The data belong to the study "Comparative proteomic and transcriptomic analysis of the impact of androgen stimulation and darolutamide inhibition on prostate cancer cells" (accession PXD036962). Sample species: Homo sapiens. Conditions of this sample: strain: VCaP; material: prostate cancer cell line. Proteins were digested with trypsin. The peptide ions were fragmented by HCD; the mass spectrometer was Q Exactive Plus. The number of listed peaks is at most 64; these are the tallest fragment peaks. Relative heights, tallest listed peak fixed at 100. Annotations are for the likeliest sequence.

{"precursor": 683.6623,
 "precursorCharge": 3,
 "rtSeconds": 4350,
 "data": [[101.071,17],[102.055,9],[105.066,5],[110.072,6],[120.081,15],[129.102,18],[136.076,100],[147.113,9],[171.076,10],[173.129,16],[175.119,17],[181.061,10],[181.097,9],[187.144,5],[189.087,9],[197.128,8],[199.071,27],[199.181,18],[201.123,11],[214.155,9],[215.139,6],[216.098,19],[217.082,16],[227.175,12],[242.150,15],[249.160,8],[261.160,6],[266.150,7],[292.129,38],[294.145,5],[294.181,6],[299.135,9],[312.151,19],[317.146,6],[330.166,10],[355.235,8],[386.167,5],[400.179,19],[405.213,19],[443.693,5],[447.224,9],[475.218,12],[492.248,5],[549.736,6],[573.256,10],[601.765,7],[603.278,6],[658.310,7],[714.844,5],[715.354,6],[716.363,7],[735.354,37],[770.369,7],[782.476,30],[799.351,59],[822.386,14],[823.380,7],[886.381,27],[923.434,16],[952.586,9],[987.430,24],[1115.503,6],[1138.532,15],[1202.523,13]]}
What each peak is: y1 +R at 175.119, y4 +NM(+15.99)H at 573.256, y6 +PE at 799.351, y6(2+) at 400.179, y7 +S at 886.381, y7(2+) at 443.693, y8 +T at 987.430, y10 +SQ at 1202.523, y10(2+) at 601.765, y11(2+) +L at 658.310, y12(2+) +L at 714.844, b2 +ES at 217.082, b3 +L at 330.166, y6-64 at 735.354, y7-64 at 822.386, y8-64 at 923.434, y9-17(2+) at 549.736, y13-17(2+) at 770.369, b2-18 at 199.071, b3-18 at 312.151, b4-18 at 475.218, b5-18 at 603.278, b6-18 at 716.363, a1 at 102.055, a2 at 189.087, int. SL-28 at 173.129, int. LL-28 at 199.181, int. SL at 201.123, int. QL-28 at 214.155, int. SQ at 216.098, int. LL at 227.175, int. QL at 242.150, int. YQ at 292.129, int. SQT-18 at 299.135, int. SQT at 317.146, int. QLL at 355.235, int. LYQ at 405.213, int. SLYQ at 492.248, immonium Q at 101.071, immonium H at 110.072, immonium Y at 136.076
Peptide call: ESLYQLLSQTSPENM(+15.99)HR 0.99
Modified residues: oxidation on M15
Formula: C86H137N25O31S
Calculated monoisotopic mass: 2047.9633 Da
Intensity explained: 76%
Cleavages seen: 10 of 16
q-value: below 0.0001
Protein match: [F-actin]-monooxygenase MICAL1 (MICAL1, Q8TDZ2)
Location: 437-453
Taxon: Homo sapiens